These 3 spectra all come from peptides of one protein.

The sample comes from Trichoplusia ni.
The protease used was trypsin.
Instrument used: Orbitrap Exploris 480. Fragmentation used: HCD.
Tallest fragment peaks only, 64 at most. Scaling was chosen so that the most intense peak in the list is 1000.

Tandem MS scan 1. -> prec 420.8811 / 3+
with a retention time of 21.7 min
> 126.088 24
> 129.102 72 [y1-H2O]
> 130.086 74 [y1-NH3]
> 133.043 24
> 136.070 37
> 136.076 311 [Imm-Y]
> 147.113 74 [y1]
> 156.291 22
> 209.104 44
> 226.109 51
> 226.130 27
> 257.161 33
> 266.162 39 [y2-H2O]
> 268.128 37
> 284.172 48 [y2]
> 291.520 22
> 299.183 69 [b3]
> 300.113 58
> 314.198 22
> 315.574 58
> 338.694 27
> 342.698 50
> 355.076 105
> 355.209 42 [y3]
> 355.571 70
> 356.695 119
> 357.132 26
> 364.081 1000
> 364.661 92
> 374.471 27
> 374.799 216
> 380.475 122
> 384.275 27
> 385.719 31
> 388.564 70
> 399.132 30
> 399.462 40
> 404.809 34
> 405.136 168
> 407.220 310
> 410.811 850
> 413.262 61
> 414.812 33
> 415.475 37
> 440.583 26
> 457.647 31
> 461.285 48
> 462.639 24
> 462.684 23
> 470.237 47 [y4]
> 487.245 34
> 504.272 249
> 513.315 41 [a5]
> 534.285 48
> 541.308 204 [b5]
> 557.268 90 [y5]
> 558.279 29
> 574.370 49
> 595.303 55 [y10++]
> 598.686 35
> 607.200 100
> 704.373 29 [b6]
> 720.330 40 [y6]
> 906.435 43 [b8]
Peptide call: AARLEYSDAHK
Confidence: confident

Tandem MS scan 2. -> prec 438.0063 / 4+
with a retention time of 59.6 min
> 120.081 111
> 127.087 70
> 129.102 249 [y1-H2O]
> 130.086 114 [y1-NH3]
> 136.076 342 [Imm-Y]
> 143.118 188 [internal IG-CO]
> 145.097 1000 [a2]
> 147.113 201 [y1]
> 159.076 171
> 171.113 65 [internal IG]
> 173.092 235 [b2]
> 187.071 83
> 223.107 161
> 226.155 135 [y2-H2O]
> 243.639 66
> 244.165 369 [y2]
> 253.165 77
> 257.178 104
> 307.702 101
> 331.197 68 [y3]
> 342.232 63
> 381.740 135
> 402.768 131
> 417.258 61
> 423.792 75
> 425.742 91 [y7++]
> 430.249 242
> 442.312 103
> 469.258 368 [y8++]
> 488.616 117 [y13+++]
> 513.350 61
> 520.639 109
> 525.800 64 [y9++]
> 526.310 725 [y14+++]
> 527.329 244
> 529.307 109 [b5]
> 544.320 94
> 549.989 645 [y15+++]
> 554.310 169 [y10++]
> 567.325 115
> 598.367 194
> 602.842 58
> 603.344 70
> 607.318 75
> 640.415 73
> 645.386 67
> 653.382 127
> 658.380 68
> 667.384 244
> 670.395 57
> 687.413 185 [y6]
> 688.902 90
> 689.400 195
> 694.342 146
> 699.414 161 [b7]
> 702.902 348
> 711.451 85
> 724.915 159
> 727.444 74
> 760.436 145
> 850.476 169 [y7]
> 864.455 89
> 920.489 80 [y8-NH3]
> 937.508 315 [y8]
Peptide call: TAIRSIGLSYSRISPK
Confidence: confident

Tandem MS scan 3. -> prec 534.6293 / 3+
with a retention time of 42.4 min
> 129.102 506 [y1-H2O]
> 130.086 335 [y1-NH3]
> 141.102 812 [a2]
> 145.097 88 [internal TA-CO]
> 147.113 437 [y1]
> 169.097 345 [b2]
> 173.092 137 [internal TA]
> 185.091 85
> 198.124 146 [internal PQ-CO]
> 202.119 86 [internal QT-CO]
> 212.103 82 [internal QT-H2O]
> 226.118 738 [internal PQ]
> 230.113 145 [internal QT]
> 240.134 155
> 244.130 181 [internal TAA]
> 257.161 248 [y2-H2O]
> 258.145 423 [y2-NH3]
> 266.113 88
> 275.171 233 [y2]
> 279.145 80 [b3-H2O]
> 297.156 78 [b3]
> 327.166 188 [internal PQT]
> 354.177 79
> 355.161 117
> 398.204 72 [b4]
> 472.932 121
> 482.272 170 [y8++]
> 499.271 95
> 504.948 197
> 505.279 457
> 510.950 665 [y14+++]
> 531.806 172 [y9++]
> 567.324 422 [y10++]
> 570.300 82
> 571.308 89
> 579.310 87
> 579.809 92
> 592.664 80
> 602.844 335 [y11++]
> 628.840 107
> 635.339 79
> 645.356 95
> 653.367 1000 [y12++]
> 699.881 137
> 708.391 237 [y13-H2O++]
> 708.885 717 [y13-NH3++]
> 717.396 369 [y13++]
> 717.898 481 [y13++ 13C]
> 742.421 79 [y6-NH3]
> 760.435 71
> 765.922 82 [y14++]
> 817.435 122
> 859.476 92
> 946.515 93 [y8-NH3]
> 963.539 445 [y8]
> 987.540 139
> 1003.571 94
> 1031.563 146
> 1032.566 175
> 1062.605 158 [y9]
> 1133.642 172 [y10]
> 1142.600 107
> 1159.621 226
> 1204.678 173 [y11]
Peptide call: APQTAAVGFRQTVQK
Confidence: confident

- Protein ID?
  Probable 26S proteasome non-ATPase regulatory subunit 3 (LOC113493512, A0A7E5VGA7).

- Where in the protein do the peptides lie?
  AARLEYSDAHK (257-267), APQTAAVGFRQTVQK (276-290), TAIRSIGLSYSRISPK (365-380).

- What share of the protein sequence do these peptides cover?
  42 of 494 residues, which is 9%.